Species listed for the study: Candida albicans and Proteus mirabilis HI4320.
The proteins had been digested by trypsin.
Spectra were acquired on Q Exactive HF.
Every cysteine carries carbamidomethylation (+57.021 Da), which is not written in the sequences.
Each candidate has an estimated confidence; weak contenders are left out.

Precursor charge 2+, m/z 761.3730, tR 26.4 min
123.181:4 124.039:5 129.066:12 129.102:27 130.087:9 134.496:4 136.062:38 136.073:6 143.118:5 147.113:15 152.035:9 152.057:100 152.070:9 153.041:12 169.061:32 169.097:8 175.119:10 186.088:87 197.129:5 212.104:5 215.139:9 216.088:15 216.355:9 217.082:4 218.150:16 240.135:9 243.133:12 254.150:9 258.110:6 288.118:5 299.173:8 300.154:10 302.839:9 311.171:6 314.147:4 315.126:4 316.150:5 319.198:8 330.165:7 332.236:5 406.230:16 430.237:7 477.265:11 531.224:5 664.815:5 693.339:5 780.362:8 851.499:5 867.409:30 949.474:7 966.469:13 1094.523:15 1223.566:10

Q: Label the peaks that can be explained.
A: 147.113 [y1+], 218.150 [y2+], 319.198 [y3+], 406.230 [y4+], 477.265 [y5+], 693.339 [y7+], 780.362 [y8+], 867.409 [y9+], 966.469 [y10+], 1094.523 [y12+], 1223.566 [y13+], 186.088 [b2+], 299.173 [b3+], 129.102 [y1-H2O+], 130.087 [y1-NH3+], 169.061 [b2-NH3+], 129.066 [GA internal], 215.139 [IE-CO internal], 217.082 [SE internal], 243.133 [IE internal], 258.110 [EGA internal], 288.118 [SEA internal], 300.154 [IEG internal]

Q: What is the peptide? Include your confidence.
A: GQIEGAVSSSEASTAK [very high, 99%]

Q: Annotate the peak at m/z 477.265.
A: Identity of m/z 477.265: y5+ - the last 5 residues (ASTAK), charge 1+.

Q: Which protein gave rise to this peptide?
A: Ribose-5-phosphate isomerase A (rpiA, B4F0Q0, Proteus mirabilis), residues 44 to 59.

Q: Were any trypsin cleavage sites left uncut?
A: No missed sites.